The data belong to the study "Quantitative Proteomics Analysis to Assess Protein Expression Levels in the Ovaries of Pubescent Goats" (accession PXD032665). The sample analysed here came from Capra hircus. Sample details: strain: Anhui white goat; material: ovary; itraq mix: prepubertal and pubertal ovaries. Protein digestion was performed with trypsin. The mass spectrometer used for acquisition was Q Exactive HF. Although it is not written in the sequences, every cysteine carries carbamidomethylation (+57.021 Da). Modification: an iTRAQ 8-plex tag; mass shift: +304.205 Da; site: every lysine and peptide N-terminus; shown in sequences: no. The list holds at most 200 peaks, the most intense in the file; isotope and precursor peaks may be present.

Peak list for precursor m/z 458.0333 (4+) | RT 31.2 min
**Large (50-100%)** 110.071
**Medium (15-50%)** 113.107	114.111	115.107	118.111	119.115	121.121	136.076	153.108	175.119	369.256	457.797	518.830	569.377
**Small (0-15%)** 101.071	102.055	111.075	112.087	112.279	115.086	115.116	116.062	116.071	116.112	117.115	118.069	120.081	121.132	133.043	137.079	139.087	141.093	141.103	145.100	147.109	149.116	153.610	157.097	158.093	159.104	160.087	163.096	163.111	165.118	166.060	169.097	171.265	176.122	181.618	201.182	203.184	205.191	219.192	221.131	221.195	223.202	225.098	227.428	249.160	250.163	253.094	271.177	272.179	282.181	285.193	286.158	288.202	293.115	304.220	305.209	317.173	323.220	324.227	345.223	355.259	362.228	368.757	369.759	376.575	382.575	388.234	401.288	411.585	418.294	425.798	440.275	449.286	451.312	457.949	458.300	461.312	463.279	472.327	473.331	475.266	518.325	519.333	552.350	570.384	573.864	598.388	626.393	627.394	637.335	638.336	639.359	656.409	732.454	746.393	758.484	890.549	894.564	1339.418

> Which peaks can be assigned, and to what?
110.07 is imm H, 111.08 is imm H M+1, 112.09 is imm R-NH3, 113.11 is tag reporter, 114.11 is tag reporter, 115.11 is tag reporter, 115.12 is tag reporter, 116.11 is tag reporter, 117.12 is tag reporter, 118.11 is tag reporter, 119.12 is tag reporter, 121.12 is tag reporter, 141.10 is int PA-CO, 158.09 is y1-NH3, 169.10 is int PA, 175.12 is y1, 176.12 is y1 M+1, 225.10 is int HS, 253.09 is int DH, 271.18 is y2-NH3, 272.18 is y2-NH3 M+1, 282.18 is int PAL, 285.19 is y5²⁺, 288.20 is y2, 369.26 is b1²⁺, 369.76 is b1²⁺ M+1, 388.23 is y7-H2O²⁺, 401.29 is y3, 425.80 is b2²⁺, 461.31 is b3²⁺, 472.33 is y4, 473.33 is y4 M+1, 518.83 is b4²⁺, 519.33 is b4²⁺ M+1, 552.35 is b10³⁺, 569.38 is y5, 570.38 is y5 M+1, 656.41 is y6

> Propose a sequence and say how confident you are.
KIADHSPALLR (99%)

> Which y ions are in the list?
y1, y2, y3, y4, y5 and y6.

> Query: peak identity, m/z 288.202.
The ion y2 gives the peak at m/z 288.202; it corresponds to the last 2 residues (LR), charge 1+.

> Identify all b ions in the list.
b1, b2, b3, b4 and b10.